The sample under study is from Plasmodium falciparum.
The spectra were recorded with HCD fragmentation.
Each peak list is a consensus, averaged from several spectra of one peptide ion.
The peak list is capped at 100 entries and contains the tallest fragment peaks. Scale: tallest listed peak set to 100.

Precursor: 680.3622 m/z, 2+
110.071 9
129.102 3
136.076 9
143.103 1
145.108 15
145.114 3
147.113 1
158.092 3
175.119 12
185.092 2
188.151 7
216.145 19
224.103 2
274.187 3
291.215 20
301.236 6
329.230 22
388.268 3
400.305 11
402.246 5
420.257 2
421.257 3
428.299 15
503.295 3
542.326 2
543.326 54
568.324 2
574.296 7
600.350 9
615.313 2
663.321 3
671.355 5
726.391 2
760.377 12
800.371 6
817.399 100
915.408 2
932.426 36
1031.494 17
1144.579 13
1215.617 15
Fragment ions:
145.108	cleaved tag
158.092	y1-NH3
175.119	y1
188.151	a1
216.145	b1
274.187	y2
301.236	a2
329.230	b2
400.305	a3
402.246	y3
428.299	b3
503.295	y4
543.326	b4
600.350	b5
663.321	y5
671.355	precursor-H2O++
760.377	y6
800.371	y7-NH3
817.399	y7
915.408	y8-NH3
932.426	y8
1031.494	y9
1144.579	y10
Candidate peptides:
* (itraq4)-ALVDGPC(cam)TQVR (99%)
Modifications: an iTRAQ 4-plex tag on the N-terminus and carbamidomethylation on C7 | Elemental formula: C54[13C]3H98N17[15N]O18S | Share of listed intensity explained: 81%